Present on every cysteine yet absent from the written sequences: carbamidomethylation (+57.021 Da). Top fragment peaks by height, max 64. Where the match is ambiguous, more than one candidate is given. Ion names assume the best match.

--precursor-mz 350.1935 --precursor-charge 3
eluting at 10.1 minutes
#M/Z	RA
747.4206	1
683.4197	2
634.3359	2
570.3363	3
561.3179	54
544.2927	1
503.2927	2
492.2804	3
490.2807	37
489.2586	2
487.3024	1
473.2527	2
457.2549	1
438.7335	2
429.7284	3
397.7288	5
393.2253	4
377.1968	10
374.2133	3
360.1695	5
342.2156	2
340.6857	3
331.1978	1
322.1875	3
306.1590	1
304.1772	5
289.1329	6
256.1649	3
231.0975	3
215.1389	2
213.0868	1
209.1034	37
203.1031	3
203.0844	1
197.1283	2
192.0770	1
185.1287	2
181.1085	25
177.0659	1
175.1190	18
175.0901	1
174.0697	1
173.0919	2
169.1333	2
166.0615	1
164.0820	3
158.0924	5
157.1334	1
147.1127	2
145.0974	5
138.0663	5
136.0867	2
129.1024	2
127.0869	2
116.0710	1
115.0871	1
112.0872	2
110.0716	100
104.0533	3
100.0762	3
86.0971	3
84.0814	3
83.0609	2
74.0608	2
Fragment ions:
m/z 175.1190: y(1)
m/z 209.1034: b(2)
m/z 306.1590: b(3)
m/z 561.3179: b(5)
m/z 158.0924: y(1)-NH3
m/z 544.2927: b(5)-NH3
m/z 181.1085: a(2)
m/z 169.1333: VP-CO internal
m/z 197.1283: VP internal
m/z 213.0868: PD internal
m/z 74.0608: immonium T
m/z 110.0716: immonium H
m/z 112.0872: immonium R-NH3
Hits:
#1 HAPRVPDTR, probability 65%
Precursor neutral mass: 1047.559 Da
Probably co-isolated: ATEIM(ox)RPSK, 3+, precursor 350.19. Ions: y(1) 147.1127, b(2) 173.0919, y(3) 331.1978, y(4) 487.3024, y(5) 634.3359, y(6) 747.4206

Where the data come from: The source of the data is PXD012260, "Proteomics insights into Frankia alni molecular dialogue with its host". Sample species: Frankia alni ACN14a. Recorded for this sample: strain: ACN14a. Peptides were generated by digestion with trypsin. What were the spectra measured on? Q Exactive.